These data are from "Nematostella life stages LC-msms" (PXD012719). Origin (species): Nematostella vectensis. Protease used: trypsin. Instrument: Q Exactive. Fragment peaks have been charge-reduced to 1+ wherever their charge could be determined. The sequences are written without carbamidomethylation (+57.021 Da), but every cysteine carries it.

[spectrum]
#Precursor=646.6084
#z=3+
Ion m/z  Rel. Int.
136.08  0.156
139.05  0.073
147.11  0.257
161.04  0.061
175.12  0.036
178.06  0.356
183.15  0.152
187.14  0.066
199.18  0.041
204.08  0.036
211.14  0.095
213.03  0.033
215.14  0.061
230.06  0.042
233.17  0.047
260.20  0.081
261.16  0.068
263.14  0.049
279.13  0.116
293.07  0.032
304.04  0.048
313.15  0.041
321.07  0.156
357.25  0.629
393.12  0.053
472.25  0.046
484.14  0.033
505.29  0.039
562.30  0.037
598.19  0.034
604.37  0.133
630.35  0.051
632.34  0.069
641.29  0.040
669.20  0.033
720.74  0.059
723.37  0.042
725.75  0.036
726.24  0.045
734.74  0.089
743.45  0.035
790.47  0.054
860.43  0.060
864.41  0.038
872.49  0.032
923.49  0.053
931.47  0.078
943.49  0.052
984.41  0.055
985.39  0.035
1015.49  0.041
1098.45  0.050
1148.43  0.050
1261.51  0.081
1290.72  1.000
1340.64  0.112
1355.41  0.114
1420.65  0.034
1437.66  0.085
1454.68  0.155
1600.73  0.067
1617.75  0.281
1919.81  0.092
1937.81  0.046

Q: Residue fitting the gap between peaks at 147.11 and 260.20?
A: The gap is 113.09, which matches leucine or isoleucine (L/I), residue mass 113.08.

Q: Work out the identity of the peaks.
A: 147.11 y1, 260.20 y2, 357.25 y3, 743.45 y6, 872.49 y7, 562.30 y9^2, 1340.64 y11, 1454.68 y12, 1617.75 y13, 321.07 b2, 484.14 b3, 598.19 b9^2, 1355.41 b10, 734.74 b11^2, 1437.66 y12-NH3, 1600.73 y13-NH3, 669.20 b10-H2O^2, 725.75 b11-H2O^2, 726.24 b11-NH3^2, 293.07 a2, 1937.81 prec, 136.08 imm Y

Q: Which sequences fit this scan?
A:
1. CCYNGCNHECLIPIK [99%]

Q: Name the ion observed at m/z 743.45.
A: It is y6 at m/z 743.45: the last 6 residues (CLIPIK), charge 1+.

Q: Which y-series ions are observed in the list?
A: y1, y2, y3, y6, y7, y9, y11, y12 and y13.